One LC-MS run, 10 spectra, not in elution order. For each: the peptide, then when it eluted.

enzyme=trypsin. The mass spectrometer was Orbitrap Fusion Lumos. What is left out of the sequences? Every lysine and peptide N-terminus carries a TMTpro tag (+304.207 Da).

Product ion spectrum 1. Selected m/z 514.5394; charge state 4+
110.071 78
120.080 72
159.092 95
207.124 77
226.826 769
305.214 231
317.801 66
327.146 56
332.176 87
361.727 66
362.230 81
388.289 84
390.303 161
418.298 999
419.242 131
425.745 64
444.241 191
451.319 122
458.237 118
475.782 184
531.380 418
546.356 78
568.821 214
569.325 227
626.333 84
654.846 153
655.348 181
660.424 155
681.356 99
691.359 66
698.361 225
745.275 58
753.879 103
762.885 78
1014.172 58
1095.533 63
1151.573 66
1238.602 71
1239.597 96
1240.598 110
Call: LIESGDWLDRDK (confidence 0.99)
Fragment assignments: b1 418.298, b2 531.380, tag ion 305.214, y6^2 isotope 569.325, y9^2 698.361, y6^2 568.821, y5^2 475.782, y8^2 isotope 655.348, a1 390.303, b3 660.424, y8^2 654.846, y4^2 419.242, y1 451.319, y10-H2O^2 753.879, imm(W) 159.092, y7^2 626.333, y10^2 762.885, y3^2 361.727
Recorded at 73.0 min

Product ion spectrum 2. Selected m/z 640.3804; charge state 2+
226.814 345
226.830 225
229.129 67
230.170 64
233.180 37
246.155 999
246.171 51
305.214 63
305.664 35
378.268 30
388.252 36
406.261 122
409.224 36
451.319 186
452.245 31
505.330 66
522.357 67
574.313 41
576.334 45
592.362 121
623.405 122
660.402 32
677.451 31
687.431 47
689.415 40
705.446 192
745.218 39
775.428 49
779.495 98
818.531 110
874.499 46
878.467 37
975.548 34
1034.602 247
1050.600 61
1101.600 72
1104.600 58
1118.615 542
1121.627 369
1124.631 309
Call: TVSLITDAR (confidence 0.99)
Fragment assignments: y2 246.155, b7 1034.602, b4 705.446, b1 406.261, b3 592.362, b5 818.531, y2-NH3 229.129, b2 505.330, tag ion 305.214, y7 775.428, b4-H2O 687.431, y8 874.499, a4 677.451, a1 378.268
Recorded at 59.6 min

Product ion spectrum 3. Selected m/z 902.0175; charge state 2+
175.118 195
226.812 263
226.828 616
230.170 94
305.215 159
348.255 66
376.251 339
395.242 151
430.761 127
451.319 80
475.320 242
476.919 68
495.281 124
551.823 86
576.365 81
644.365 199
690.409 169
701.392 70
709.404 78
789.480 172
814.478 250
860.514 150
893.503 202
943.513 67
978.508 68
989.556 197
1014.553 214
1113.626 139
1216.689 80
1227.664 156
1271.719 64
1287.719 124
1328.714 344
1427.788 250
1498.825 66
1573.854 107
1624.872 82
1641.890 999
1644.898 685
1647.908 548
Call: AVTNVAELNALVER (confidence 0.99)
Fragment assignments: y12 1328.714, b1 376.251, y7 814.478, y13 1427.788, b2 475.320, y9 1014.553, parent-NH3^2 893.503, b7 989.556, y1 175.118, b5 789.480, b4 690.409, tag ion 305.215, y11 1227.664, b6 860.514, y10 1113.626, b10 1287.719, b3 576.365, b9 1216.689, y6 701.392, y8 943.513, a1 348.255
Recorded at 77.5 min

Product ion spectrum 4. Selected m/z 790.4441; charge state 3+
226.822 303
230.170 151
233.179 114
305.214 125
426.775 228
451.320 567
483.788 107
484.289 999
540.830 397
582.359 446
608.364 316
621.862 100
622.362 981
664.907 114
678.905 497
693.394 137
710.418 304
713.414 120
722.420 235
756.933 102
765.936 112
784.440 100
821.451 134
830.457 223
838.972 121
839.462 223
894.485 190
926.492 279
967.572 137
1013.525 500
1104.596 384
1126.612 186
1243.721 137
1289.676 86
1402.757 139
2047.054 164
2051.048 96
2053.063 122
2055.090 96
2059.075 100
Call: KDDLYLSSEQMK (confidence 0.99)
Fragment assignments: b3^2 484.289, b5^2 622.362, y1 451.320, y6 1013.525, b6^2 678.905, y2 582.359, b4^2 540.830, y3 710.418, y5 926.492, b7^2 722.420, b2^2 426.775, b9^2 830.457, y4 839.462, b10^2 894.485, y7 1126.612, y9 1402.757, b5 1243.721, y3-NH3 693.394, b3 967.572, y4-H2O 821.451, tag ion 305.214, b7-H2O^2 713.414, b8^2 765.936, b8-H2O^2 756.933, parent-H2O^3 784.440, y8 1289.676
Recorded at 62.8 min

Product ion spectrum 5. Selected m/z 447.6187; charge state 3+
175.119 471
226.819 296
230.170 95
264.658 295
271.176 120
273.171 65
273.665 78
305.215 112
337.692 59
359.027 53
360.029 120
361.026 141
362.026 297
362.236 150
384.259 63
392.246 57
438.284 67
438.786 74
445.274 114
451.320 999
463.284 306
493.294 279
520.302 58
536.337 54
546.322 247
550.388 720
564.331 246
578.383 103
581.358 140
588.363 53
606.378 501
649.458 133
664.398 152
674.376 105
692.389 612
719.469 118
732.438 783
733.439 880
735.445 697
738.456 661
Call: GTTQVVK (confidence 0.99)
Fragment assignments: y1 451.320, y2 550.388, b4 692.389, b2 463.284, b3-H2O 546.322, b3 564.331, a4 664.398, b1 362.236, y3 649.458, b2-H2O 445.274, tag ion 305.215, b4-H2O 674.376, a3 536.337
Recorded at 43.1 min

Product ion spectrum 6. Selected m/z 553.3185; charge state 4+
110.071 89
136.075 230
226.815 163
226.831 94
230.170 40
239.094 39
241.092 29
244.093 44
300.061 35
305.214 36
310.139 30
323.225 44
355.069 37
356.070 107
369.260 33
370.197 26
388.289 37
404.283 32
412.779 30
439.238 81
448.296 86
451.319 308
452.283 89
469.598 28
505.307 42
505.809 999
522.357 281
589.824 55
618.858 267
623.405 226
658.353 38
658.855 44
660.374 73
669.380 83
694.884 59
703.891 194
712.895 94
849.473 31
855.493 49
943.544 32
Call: KSADPETSYTAK (confidence 0.99)
Fragment assignments: b4^2 505.809, y1 451.319, y2 522.357, b6^2 618.858, imm(Y) 136.075, y3 623.405, b8-H2O^2 703.891, b8^2 712.895, b3^2 448.296, b7^2 669.380, b7-H2O^2 660.374, y5-H2O 855.493, tag ion 305.214, b1^2 369.260, b2^2 412.779
Recorded at 45.5 min

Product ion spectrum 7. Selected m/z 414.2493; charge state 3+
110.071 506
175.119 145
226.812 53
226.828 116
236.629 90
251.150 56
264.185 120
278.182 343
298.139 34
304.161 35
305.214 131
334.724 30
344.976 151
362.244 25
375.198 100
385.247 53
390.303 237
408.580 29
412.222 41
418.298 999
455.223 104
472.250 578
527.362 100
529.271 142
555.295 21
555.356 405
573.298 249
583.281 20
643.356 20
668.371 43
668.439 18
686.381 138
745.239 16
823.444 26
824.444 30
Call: IHLTPAER (confidence 0.99)
Fragment assignments: b1 418.298, y4 472.250, imm(H) 110.071, b2 555.356, b2^2 278.182, y5 573.298, a1 390.303, y1 175.119, y6 686.381, tag ion 305.214, y4-NH3 455.223, y3 375.198, a2 527.362, y4^2 236.629, internal HL 251.150, b4^2 385.247, y6-H2O 668.371, y7^2 412.222, y2 304.161, internal PAE 298.139, b3^2 334.724, y7 823.444, b3 668.439
Recorded at 45.4 min

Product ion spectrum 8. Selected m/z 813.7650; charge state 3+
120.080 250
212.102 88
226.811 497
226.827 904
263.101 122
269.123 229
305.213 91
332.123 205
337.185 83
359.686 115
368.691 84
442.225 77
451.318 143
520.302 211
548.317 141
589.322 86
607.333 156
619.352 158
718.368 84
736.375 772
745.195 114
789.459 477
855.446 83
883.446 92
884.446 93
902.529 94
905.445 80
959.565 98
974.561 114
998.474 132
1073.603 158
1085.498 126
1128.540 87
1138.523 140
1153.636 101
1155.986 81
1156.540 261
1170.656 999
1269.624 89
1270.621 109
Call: SQSEFDSALPNGIGLAPYLR (confidence 0.99)
Fragment assignments: y11 1170.656, b4 736.375, y7 789.459, b8 1156.540, imm(F) 120.080, internal PNG 269.123, b2 520.302, y10 1073.603, y5 619.352, b3 607.333, y4 548.317, b8-H2O 1138.523, b6 998.474, b7 1085.498, internal FD 263.101, b9 isotope 1270.621, y11-NH3 1153.636, y9 959.565, b5 isotope 884.446, b5 883.446, tag ion 305.213, b9 1269.624, internal PN 212.102, a8 1128.540, b3-H2O 589.322, b4-H2O 718.368, a5 855.446
Recorded at 85.1 min

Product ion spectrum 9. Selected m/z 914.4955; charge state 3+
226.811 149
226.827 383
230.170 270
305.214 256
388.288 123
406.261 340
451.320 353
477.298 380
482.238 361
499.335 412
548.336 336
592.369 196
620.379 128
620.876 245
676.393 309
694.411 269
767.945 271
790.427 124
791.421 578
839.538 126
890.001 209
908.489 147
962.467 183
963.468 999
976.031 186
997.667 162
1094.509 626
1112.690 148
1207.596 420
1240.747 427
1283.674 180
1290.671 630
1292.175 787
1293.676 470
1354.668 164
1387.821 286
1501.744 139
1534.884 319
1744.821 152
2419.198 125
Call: TAAQDGDMIFFGADNKK (confidence 0.99)
Fragment assignments: b7 963.468, b8 1094.509, b5 791.421, y6 1240.747, b9 1207.596, y3^2 499.335, b2 477.298, y1 451.320, b1 406.261, b3 548.336, y8 1534.884, b4 676.393, y7 1387.821, y8^2 767.945, y7^2 694.411, tag ion 305.214, y6^2 620.876, y10^2 890.001, y5^2 592.369, y12^2 976.031, b10 1354.668, y3 997.667, b14 1744.821, y4 1112.690, parent-H2O^3 908.489
Recorded at 74.2 min

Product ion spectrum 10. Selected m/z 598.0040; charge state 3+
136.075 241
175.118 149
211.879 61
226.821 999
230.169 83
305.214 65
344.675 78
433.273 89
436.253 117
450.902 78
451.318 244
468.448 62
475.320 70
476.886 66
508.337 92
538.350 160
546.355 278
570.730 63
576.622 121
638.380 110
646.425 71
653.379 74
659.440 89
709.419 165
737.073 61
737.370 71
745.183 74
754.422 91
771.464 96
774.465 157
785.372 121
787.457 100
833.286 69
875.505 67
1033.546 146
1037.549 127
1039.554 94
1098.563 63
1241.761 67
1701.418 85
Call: GLAIDTYTDSK (confidence 0.99)
Fragment assignments: b3 546.355, y1 451.318, imm(Y) 136.075, y2 538.350, b5 774.465, y4 754.422, b4 659.440, y3 653.379, b2 475.320, b6 875.505, tag ion 305.214
Recorded at 64.9 min